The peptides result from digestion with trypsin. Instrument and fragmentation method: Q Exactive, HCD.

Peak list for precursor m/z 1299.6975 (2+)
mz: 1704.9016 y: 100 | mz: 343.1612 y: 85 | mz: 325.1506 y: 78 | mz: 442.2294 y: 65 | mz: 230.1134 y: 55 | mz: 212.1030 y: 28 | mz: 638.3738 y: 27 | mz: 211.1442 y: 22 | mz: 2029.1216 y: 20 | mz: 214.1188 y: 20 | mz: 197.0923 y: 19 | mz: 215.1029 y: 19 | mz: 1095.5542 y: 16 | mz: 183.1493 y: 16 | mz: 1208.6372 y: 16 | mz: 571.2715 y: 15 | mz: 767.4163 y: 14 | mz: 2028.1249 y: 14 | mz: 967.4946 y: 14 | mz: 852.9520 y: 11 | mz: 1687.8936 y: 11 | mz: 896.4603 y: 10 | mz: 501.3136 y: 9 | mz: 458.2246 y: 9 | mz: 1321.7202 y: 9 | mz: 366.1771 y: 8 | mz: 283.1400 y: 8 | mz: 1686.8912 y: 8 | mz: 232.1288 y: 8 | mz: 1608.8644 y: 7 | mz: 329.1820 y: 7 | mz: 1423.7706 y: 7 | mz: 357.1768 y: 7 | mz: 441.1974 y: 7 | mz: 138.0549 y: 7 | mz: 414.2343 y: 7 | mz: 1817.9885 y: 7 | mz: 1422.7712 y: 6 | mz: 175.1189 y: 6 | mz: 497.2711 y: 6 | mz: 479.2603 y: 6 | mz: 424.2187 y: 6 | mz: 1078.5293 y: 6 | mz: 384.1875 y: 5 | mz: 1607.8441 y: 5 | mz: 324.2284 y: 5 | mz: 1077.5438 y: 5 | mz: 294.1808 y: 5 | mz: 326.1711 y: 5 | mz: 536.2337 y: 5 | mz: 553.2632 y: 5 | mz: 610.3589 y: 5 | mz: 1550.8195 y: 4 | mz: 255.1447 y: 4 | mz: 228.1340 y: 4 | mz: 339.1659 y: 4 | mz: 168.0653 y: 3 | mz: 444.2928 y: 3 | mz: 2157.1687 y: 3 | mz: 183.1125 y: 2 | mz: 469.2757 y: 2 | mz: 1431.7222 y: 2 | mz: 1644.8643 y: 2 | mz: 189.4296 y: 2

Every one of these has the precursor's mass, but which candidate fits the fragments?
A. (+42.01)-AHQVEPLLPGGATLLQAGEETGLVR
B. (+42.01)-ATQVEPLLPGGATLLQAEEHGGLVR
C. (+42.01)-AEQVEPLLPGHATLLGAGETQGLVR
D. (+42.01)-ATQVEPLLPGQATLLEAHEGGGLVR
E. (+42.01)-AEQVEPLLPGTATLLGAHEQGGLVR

Which one? B, (+42.01)-ATQVEPLLPGGATLLQAEEHGGLVR. b and y ions with a match: 2 for A, 22 for B, 2 for C, 15 for D and 3 for E.

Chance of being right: 0.99
Annotation: {"175.1189": "y1", "444.2928": "y4", "501.3136": "y5", "638.3738": "y6", "767.4163": "y7", "896.4603": "y8", "967.4946": "y9", "1095.5542": "y10", "1208.6372": "y11", "1321.7202": "y12", "1422.7712": "y13", "1550.8195": "y15", "1607.8441": "y16", "1704.9016": "y17", "852.9520": "y17 2+", "1817.9885": "y18", "2028.1249": "y20", "2157.1687": "y21", "215.1029": "b2", "343.1612": "b3", "442.2294": "b4", "571.2715": "b5", "1077.5438": "y10-H2O", "1078.5293": "y10-NH3", "1686.8912": "y17-H2O", "197.0923": "b2-H2O", "325.1506": "b3-H2O", "424.2187": "b4-H2O", "553.2632": "b5-H2O", "414.2343": "a4", "183.1493": "internal PL-CO", "211.1442": "internal PL", "212.1030": "internal PGG", "228.1340": "internal QV", "230.1134": "internal TQ", "283.1400": "internal PGGA", "324.2284": "internal PLL", "326.1711": "internal VEP", "329.1820": "internal TQV", "339.1659": "internal QVE-H2O", "357.1768": "internal QVE", "384.1875": "internal PGGAT", "458.2246": "internal TQVE", "497.2711": "internal PGGATL", "1423.7706": "y13 isotope", "1687.8936": "y17-H2O isotope", "2029.1216": "y20 isotope"}